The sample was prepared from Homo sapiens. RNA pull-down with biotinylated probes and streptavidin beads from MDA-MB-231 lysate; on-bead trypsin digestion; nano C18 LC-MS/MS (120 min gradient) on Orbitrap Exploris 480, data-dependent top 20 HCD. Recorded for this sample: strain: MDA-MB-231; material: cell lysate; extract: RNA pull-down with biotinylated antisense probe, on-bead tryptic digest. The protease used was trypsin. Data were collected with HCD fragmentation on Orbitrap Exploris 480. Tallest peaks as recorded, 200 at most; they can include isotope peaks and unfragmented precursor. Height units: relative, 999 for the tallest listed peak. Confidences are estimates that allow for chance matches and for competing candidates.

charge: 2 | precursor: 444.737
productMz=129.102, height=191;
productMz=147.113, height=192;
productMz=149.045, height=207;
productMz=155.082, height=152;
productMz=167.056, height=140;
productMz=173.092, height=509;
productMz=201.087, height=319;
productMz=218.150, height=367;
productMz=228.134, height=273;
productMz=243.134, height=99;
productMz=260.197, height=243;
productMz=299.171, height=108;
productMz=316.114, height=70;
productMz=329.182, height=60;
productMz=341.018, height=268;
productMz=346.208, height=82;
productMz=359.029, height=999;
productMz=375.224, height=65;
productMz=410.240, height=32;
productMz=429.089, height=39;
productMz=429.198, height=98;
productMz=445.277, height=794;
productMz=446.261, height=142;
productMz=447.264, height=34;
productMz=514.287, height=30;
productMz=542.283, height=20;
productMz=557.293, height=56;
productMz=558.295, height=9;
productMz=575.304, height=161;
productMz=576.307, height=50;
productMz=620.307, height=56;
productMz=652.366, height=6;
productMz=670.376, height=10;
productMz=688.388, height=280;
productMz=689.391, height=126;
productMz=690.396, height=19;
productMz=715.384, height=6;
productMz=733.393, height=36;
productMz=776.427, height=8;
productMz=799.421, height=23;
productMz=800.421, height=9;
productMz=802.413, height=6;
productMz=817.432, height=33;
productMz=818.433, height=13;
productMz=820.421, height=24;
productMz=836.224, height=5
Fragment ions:
  147.113 y1 +K
  260.197 y2 +L
  375.224 y3 +D
  575.304 y5 +EA
  688.388 y6 +L
  817.432 y7 +E
  201.087 b2 +AE
  129.102 y1-H2O
  557.293 y5-H2O
  670.376 y6-H2O
  799.421 y7-H2O
  173.092 a2
  316.114 int. EAD
  429.198 int. LEAD
  558.295 y5-H2O isotope
  576.307 y5 isotope
  689.391 y6 isotope
  690.396 y6 2nd isotope
  800.421 y7-H2O isotope
  818.433 y7 isotope
Rank 1: AELEADLK [0.99]
Modifications: none
Formula: C38H65N9O15
Share of listed intensity explained: 38%
Protein: DNA topoisomerase 3-alpha (TOP3A, Q13472)
Position in protein: 586-593
Taxon: Homo sapiens